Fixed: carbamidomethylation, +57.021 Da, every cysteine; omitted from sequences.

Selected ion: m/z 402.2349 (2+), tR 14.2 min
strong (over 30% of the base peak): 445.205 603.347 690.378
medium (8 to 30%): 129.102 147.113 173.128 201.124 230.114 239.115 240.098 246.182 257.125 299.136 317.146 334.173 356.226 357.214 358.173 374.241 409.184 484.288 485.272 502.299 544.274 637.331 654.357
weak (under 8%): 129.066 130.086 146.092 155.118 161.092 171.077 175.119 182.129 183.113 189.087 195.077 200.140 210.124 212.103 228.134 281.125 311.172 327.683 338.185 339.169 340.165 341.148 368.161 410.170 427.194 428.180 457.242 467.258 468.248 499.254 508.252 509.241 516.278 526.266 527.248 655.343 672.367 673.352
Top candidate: ISTQQVK
Estimated confidence: 99%
Could also be: nothing close
Modified residues: none; Elemental formula: C34H62N10O12; Calculated mass: 802.4549 Da; Error: +0.5 ppm; Intensity explained: 71%; Bond coverage: 6 of 6; Source protein: Glutathione S-transferase kappa 1 (Gstk1, Q9DCM2); Protein's organism: Mus musculus
Peak identities: 147.113 = y1, 246.182 = y2, 374.241 = y3, 502.299 = y4, 603.347 = y5, 690.378 = y6, 201.124 = b2, 129.102 = y1-H2O, 130.086 = y1-NH3, 357.214 = y3-NH3, 484.288 = y4-H2O, 485.272 = y4-NH3, 672.367 = y6-H2O, 673.352 = y6-NH3, 183.113 = b2-H2O, 173.128 = a2, 161.092 = internal ST-CO, 171.077 = internal ST-H2O, 189.087 = internal ST, 200.140 = internal QV-CO, 212.103 = internal TQ-H2O, 228.134 = internal QV, 230.114 = internal TQ, 257.125 = internal QQ, 299.136 = internal STQ-H2O, 317.146 = internal STQ, 358.173 = internal TQQ, 445.205 = internal STQQ, 457.242 = internal TQQV

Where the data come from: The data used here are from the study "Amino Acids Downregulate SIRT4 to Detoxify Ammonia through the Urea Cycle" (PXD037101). This one is from Mus musculus. Digestion of the proteins employed trypsin. Peptides were fragmented with HCD and the spectra were recorded on Orbitrap Fusion Lumos.